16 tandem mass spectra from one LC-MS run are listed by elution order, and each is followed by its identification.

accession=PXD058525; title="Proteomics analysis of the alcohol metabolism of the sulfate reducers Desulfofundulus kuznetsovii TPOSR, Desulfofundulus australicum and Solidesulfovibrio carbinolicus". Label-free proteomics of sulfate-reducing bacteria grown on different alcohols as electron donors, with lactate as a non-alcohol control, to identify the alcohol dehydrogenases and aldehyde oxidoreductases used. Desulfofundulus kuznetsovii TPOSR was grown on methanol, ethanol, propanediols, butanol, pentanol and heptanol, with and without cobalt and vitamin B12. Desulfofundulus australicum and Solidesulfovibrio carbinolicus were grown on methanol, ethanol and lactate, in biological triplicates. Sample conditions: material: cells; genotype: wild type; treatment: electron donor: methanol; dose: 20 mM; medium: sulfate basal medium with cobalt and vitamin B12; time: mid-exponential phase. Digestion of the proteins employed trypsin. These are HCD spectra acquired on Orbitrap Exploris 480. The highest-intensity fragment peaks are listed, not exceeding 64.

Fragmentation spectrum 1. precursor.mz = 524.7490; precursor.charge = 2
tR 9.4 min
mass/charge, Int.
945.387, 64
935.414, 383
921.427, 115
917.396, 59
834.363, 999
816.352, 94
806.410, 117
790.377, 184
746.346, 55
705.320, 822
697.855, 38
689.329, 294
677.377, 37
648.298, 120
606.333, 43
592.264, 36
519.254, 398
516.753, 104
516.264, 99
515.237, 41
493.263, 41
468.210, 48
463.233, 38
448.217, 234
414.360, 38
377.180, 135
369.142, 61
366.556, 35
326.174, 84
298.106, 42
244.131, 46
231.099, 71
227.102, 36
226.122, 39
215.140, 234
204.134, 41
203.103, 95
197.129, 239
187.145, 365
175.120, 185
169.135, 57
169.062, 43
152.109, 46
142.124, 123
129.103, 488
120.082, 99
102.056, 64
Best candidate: LTEGEAASDR
Confidence: 90%
Runners-up: nothing close
Mods: none
Precursor mass error: +0.2 ppm
Fragment matches:
834.363	y8
705.320	y7
519.254	y5
935.414	y9
187.145	a2
197.129	b2-H2O
215.140	b2
448.217	y4
175.120	y1
377.180	y3
648.298	y6
203.103	TE-CO internal
816.352	y8-H2O
326.174	b3-H2O
231.099	TE internal
102.056	Imm-E
917.396	y9-H2O
468.210	y9^2

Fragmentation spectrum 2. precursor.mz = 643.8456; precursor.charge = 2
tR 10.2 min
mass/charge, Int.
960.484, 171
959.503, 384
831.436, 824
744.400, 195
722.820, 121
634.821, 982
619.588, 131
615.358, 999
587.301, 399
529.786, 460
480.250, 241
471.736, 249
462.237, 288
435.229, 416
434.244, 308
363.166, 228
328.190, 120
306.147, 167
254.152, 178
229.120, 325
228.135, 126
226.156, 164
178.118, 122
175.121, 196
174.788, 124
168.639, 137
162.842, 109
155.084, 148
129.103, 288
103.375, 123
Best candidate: IDVQSEPGKGTR
Confidence: 99%
Runners-up: nothing close
Mods: none
Precursor mass error: +10.9 ppm
Fragment matches:
615.358	y6
831.436	y8
529.786	y10^2
587.301	y11^2
959.503	y9
229.120	b2
471.736	y9-NH3^2
480.250	y9^2
175.121	y1
744.400	y7
155.084	PG internal
228.135	VQ internal
328.190	b3

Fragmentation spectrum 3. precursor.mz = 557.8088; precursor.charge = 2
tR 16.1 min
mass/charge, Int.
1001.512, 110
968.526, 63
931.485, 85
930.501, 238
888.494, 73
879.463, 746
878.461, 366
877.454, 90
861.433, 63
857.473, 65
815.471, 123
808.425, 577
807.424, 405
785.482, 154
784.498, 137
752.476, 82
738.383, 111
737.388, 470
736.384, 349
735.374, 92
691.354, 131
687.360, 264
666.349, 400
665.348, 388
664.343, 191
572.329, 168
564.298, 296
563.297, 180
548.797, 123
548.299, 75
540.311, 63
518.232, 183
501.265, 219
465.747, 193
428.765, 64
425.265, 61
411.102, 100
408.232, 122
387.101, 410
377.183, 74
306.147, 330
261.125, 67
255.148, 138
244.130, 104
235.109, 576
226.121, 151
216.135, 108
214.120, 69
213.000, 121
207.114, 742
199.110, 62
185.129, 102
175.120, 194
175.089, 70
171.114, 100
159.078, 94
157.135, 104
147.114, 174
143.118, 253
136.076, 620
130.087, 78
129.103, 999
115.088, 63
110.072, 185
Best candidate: LADKDFHLR
Confidence: 90%
Runners-up: nothing close
Mods: none
Precursor mass error: +8.9 ppm
Fragment matches:
687.360	y5
501.265	y8^2
175.120	y1
465.747	y7^2
110.072	Imm-H
572.329	y4
548.797	parent-H2O^2
408.232	y6^2
1001.512	y8
157.135	a2
185.129	b2
425.265	y3
Looks chimeric with: AYAAATGYAPR (2+, m/z 556.28): b2 235.109, b3 306.147, b4 377.183, y5 563.297, y6 664.343, y9 877.454

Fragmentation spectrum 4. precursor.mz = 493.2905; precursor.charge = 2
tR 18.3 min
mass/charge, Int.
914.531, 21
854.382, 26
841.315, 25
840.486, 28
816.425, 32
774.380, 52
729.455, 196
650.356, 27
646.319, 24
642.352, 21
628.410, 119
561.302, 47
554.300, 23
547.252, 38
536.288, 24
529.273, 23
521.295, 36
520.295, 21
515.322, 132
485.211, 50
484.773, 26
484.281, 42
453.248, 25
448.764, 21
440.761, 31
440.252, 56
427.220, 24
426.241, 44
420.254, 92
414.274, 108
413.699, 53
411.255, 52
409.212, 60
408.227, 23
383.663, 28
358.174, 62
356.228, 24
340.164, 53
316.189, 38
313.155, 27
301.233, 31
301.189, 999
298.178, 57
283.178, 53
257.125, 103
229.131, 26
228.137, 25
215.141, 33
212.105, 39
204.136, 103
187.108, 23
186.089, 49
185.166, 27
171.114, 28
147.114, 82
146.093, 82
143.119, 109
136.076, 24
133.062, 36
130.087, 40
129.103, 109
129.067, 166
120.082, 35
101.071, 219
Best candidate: AGQTLTIPGK
Confidence: 99%
Runners-up: nothing close
Mods: none
Precursor mass error: +6.1 ppm
Fragment matches:
301.189	y3
101.071	a2
729.455	y7
129.067	b2
515.322	y5
628.410	y6
129.103	y1-H2O
414.274	y4
204.136	y2
257.125	b3
420.254	y8-H2O^2
147.114	y1
358.174	b4
298.178	TLT-H2O internal
340.164	b4-H2O
283.178	y3-H2O
186.089	GQ internal
484.281	parent-H2O^2
130.087	y1-NH3
316.189	TLT internal
215.141	TL internal
840.486	y8-NH3
229.131	a3
484.773	parent-NH3^2
453.248	b5-H2O
356.228	y7-H2O^2
187.108	y2-NH3
554.300	b6-H2O
448.764	y9-H2O^2
914.531	y9

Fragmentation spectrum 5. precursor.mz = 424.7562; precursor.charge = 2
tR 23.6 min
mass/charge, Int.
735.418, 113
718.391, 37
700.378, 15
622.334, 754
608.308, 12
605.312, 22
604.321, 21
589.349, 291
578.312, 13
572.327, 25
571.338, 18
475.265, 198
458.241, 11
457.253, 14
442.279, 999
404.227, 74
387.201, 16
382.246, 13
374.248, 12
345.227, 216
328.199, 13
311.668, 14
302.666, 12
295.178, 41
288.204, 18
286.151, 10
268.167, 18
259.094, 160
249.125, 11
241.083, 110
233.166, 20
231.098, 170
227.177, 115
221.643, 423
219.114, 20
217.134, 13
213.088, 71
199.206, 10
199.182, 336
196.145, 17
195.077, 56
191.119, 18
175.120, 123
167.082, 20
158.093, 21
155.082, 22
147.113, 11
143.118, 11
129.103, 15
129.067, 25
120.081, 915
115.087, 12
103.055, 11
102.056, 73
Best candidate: LLFATQR
Confidence: 95%
Runners-up: nothing close
Mods: none
Precursor mass error: +7.4 ppm
Fragment matches:
120.081	Imm-F
622.334	y5
199.182	a2
475.265	y4
175.120	y1
227.177	b2
735.418	y6
404.227	y3
718.391	y6-NH3
605.312	y5-NH3
158.093	y1-NH3
604.321	y5-H2O
219.114	FA internal
191.119	FA-CO internal
387.201	y3-NH3
311.668	y5^2
457.253	y4-H2O
374.248	b3
302.666	y5-H2O^2
458.241	y4-NH3
286.151	y2-NH3

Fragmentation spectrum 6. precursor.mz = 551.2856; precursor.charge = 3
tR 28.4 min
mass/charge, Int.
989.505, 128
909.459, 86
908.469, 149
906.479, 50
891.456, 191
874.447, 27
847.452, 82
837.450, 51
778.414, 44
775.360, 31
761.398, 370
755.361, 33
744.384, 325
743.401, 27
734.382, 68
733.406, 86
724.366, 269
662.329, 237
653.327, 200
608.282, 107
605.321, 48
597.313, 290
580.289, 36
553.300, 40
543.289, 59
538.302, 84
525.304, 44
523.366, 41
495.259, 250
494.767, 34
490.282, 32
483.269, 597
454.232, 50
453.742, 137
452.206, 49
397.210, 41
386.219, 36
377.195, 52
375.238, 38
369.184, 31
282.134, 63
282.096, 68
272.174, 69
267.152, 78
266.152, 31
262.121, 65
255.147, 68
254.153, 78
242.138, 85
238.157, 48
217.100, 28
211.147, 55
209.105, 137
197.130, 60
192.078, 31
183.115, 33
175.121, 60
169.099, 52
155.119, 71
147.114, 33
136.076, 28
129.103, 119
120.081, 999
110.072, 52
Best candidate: AHPAIDGVFFNPNPR
Confidence: 99%
Runners-up: nothing close
Mods: none
Precursor mass error: +5.0 ppm
Fragment matches:
120.081	Imm-F
483.269	y4
761.398	b8
744.384	y6
597.313	y5
662.329	b7
891.456	y7
908.469	b9
209.105	b2
733.406	a8
242.138	y4^2
272.174	y2
255.147	y2-NH3
262.121	FN internal
175.121	y1
169.099	PA internal
110.072	Imm-H
377.195	b4
454.232	PAIDG internal
397.210	PAID internal
553.300	PAIDGV internal
580.289	y5-NH3
386.219	y3
490.282	b5

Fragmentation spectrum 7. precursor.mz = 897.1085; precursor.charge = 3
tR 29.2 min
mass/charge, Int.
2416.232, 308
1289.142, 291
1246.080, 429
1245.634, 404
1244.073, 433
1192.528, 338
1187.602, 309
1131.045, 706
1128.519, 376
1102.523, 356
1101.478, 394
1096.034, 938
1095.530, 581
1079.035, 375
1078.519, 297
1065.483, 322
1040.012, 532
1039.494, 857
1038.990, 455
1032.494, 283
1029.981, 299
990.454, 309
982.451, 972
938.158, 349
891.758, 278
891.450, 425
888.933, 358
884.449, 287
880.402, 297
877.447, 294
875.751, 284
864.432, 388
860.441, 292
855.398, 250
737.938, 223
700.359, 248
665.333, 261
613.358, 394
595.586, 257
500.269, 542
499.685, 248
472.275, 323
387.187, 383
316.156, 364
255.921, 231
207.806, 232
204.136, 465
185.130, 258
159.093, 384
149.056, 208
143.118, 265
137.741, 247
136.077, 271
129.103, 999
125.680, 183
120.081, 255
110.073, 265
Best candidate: LSDLALIGQDRDYKGESYGAAFDGK
Confidence: 90%
Runners-up: nothing close
Mods: none
Precursor mass error: +0.2 ppm
Fragment matches:
129.103	y1-H2O
982.451	y18^2
1096.034	y20^2 isotope
1039.494	y19^2 isotope
1131.045	y21^2
1095.530	y20^2
500.269	b5
204.136	y2
1038.990	y19^2
891.450	parent-NH3^3
613.358	b6
1101.478	y11
387.187	SDLA internal
316.156	b3
1187.602	y22^2
1029.981	y19-H2O^2
1032.494	b19-H2O^2
136.077	Imm-Y
665.333	y7
120.081	Imm-F

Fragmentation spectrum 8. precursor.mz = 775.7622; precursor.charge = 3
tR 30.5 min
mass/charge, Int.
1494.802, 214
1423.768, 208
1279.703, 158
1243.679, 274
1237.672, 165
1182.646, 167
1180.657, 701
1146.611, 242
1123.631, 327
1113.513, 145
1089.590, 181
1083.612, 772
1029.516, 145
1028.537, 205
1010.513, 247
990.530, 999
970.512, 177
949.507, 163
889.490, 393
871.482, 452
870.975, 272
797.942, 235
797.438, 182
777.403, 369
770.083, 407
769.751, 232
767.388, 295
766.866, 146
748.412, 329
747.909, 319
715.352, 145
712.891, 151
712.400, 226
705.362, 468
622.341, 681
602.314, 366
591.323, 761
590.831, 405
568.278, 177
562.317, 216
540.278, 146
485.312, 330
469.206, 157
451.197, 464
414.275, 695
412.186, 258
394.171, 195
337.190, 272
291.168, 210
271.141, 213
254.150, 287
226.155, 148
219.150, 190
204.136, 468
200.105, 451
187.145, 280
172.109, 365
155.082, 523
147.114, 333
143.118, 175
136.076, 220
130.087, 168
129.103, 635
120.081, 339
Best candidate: QAAGTGVFVAGSVGPTGHFVAPLGK
Confidence: 90%
Runners-up: nothing close
Mods: none
Precursor mass error: +15.9 ppm
Fragment matches:
990.530	y21-H2O^2
1180.657	y12
414.275	y4
129.103	y1-H2O
155.082	GP internal
204.136	y2
871.482	y18^2 isotope
200.105	b2
770.083	parent-NH3^3
590.831	y12^2
172.109	a2
120.081	Imm-F
147.114	y1
485.312	y5
748.412	y16^2 isotope
1123.631	y11
747.909	y16^2
254.150	VGP internal
870.975	y18^2
412.186	b5-NH3
797.942	y17^2 isotope
769.751	parent-H2O^3
712.400	y15^2
562.317	y11^2
1494.802	y16
271.141	b3
1423.768	y15
797.438	y17^2
568.278	b7-NH3
130.087	y1-NH3
1279.703	y13
469.206	b6-NH3
715.352	b8-NH3
1029.516	b12-NH3

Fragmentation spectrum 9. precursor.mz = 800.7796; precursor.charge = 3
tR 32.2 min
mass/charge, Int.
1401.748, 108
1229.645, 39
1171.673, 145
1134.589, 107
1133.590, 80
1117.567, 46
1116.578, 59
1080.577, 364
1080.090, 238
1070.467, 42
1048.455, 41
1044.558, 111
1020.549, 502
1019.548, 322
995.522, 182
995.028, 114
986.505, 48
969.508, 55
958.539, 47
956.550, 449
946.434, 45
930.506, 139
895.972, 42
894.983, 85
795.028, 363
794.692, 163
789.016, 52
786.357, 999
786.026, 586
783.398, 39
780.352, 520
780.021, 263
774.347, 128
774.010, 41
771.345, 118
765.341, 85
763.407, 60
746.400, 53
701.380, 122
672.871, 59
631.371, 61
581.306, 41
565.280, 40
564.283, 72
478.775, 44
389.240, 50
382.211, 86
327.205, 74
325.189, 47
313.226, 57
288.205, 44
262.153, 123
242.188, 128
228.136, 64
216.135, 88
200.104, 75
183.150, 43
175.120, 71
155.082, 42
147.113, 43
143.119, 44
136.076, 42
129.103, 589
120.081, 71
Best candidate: LKAVEAGANDFISKPIDLTELR
Confidence: 99%
Runners-up: nothing close
Mods: none
Precursor mass error: +4.6 ppm
Fragment matches:
956.550	y8
1080.090	y20^2
995.522	y18^2 isotope
1171.673	y10
930.506	y17^2
242.188	b2
995.028	y18^2
1044.558	y19^2
894.983	y16^2
200.104	AGA internal
175.120	y1
120.081	Imm-F
631.371	y5
1116.578	b11
313.226	b3
969.508	b10
746.400	y6
986.505	y18-NH3^2
288.205	y2
478.775	y8^2
1229.645	b12

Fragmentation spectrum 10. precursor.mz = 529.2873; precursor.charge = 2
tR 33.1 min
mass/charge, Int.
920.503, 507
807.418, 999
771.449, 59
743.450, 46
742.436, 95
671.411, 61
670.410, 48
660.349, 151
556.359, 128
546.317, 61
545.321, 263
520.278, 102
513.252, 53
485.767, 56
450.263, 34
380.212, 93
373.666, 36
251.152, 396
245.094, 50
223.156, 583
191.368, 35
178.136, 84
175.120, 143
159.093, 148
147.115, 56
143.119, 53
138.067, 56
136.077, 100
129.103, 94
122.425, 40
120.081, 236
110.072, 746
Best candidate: HLFDLWAR
Confidence: 99%
Runners-up: nothing close
Mods: none
Precursor mass error: +9.0 ppm
Fragment matches:
807.418	y6
110.072	Imm-H
223.156	a2
920.503	y7
251.152	b2
545.321	y4
120.081	Imm-F
660.349	y5
159.093	Imm-W
175.120	y1
520.278	parent-H2O^2
380.212	b3-H2O
513.252	b4

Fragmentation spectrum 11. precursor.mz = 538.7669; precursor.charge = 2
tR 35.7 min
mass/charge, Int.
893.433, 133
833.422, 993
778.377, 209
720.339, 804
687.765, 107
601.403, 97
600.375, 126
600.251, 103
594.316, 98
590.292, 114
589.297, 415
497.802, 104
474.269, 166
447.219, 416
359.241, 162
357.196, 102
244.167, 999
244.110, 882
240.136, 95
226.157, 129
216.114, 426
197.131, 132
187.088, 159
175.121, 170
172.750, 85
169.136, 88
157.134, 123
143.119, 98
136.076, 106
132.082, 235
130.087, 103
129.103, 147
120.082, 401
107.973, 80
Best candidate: GWLMDDLAR
Confidence: 99%
Runners-up: nothing close
Mods: none
Precursor mass error: +6.7 ppm
Fragment matches:
833.422	y7
244.110	b2
720.339	y6
216.114	a2
589.297	y5
175.121	y1
474.269	y4
359.241	y3
357.196	b3

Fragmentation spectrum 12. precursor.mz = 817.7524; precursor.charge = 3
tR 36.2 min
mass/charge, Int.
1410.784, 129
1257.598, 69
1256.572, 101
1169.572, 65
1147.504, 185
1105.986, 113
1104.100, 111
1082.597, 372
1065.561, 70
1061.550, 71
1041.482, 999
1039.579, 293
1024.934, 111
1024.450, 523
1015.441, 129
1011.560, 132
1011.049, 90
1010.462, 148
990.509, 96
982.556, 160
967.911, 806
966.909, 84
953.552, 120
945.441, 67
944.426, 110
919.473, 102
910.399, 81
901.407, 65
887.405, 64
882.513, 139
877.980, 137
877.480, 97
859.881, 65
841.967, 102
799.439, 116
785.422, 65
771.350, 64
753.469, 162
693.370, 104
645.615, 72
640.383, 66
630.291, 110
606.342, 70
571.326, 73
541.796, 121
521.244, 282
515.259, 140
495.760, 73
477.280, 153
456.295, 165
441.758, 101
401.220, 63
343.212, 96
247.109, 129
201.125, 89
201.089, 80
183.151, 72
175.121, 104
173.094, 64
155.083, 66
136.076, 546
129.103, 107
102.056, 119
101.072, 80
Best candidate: QRLELIEAELSQPGAWDNPER
Confidence: 99%
Runners-up: nothing close
Mods: none
Precursor mass error: +6.7 ppm
Fragment matches:
1041.482	y9
1024.450	y9-NH3
1082.597	b9
521.244	y9^2
753.469	b6
477.280	b8^2
515.259	y4
882.513	b7
1410.784	b12
541.796	b9^2
953.552	b8
102.056	Imm-E
944.426	y8
630.291	y5
175.121	y1
441.758	b7^2
1256.572	y11
201.125	LS internal
201.089	EA internal
101.072	a1
1065.561	b9-NH3
640.383	b5
155.083	PG internal
173.094	EA-CO internal
887.405	y7
401.220	y3

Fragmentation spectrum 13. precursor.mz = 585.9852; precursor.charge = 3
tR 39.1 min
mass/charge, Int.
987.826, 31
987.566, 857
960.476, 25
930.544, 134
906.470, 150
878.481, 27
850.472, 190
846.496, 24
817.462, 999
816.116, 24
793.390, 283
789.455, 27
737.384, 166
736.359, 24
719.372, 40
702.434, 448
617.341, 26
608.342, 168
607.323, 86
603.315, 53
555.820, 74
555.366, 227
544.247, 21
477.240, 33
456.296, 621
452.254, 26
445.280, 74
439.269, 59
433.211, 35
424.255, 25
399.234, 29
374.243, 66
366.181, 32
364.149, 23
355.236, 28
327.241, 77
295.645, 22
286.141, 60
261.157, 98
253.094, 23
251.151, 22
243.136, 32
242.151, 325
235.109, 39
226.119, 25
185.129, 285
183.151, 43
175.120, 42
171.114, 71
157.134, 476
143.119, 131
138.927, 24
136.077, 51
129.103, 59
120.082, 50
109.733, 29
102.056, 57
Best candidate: LHDLGAEGIIEYALNK
Confidence: 99%
Runners-up: nothing close
Mods: none
Precursor mass error: +7.7 ppm
Fragment matches:
793.390	b8
850.472	y7
608.342	y5
737.384	y6
906.470	b9
261.157	y2
607.323	b6
445.280	y4
374.243	y3
286.141	DLG internal
129.103	y1-H2O
102.056	Imm-E
136.077	Imm-Y
719.372	y6-H2O
477.240	IEYA internal
366.181	b3
878.481	a9
736.359	b7
251.151	b2
Looks chimeric with: ALGLDFVPLAR (2+, m/z 586.35): y1 175.120, b2 185.129, b3 242.151, b4 355.236, y4 456.296, y5 555.366, y6 702.434, y7 817.462, y8 930.544, y9 987.566

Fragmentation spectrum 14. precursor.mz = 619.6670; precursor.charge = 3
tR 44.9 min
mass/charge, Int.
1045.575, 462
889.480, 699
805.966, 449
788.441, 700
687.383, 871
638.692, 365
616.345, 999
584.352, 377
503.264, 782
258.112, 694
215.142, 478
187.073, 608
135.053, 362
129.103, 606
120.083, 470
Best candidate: GEAAVEIAAGVTTALEQAR
Confidence: 90%
Runners-up: nothing close
Mods: none
Precursor mass error: +8.2 ppm
Fragment matches:
616.345	y5
687.383	y6
503.264	y4
788.441	y7
889.480	y8
258.112	b3
187.073	b2
1045.575	y10

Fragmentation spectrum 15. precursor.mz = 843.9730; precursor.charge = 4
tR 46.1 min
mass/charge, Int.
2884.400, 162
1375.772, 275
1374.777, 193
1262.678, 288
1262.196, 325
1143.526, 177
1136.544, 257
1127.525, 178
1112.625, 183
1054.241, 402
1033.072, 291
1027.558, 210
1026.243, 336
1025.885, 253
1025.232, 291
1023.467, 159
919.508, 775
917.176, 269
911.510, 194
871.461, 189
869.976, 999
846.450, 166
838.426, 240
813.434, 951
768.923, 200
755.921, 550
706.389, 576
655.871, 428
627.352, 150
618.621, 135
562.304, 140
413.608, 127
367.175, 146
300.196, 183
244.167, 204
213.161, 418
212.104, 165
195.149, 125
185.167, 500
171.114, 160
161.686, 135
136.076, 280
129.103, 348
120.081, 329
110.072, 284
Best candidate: IVSPDIPKPFDVGGIVLDVTGPEAVREAALAAR
Confidence: 90%
Runners-up: nothing close
Mods: none
Precursor mass error: +5.2 ppm
Fragment matches:
869.976	y17^2
813.434	y16^2
919.508	y18^2
706.389	y14^2
755.921	y15^2
185.167	a2
655.871	y13^2
213.161	b2
1054.241	y31^3
120.081	Imm-F
1262.196	y25^2
1025.232	y30^3
1033.072	y21^2
1374.777	y27^2
300.196	b3
171.114	GI internal
627.352	y12^2
195.149	b2-H2O

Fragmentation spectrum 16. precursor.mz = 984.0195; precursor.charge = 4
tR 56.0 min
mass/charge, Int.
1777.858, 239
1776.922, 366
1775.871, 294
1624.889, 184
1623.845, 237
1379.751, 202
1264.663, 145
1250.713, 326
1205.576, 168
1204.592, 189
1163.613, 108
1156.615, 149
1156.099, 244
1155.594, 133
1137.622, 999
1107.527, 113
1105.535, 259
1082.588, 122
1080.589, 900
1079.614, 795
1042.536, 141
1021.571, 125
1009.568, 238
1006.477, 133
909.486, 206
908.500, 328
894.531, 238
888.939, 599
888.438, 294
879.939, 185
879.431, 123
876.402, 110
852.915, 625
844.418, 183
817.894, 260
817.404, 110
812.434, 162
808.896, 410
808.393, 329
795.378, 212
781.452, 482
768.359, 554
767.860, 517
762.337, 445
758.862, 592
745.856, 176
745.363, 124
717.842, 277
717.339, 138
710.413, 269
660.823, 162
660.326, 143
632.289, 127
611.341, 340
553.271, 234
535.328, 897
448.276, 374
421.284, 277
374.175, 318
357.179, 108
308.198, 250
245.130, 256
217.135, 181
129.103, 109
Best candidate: MAHDHGLPFVVDNTVAAPPILNPFELGADIAVYSLTK
Confidence: 99%
Runners-up: nothing close
Mods: none
Precursor mass error: +7.8 ppm
Fragment matches:
1137.622	y11
1080.589	y10
535.328	PPILN internal
1079.614	y20^2
852.915	b16^2
888.939	b17^2 isotope
758.862	b14-H2O^2
768.359	b14^2 isotope
767.860	b14^2
781.452	y7
762.337	b7
808.896	b15-NH3^2
448.276	y4
611.341	y5
808.393	b15-H2O^2
1250.713	y12
374.175	PFE internal
888.438	b17^2
1775.871	b17
421.284	PPIL internal
710.413	y6
1105.535	b10
245.130	PF internal
308.198	PPI internal
1156.099	b22^2 isotope
894.531	y8
1009.568	y9
1623.845	y15
553.271	b10^2
1379.751	y13
1204.592	b11
879.939	b17-NH3^2
844.418	b16-NH3^2
217.135	PF-CO internal
812.434	y15^2
660.823	b12^2 isotope
660.326	b12^2
717.339	b13^2
1006.477	b9
1155.594	b22^2
879.431	b17-H2O^2
817.404	b15^2
129.103	y1-H2O
357.179	LGAD internal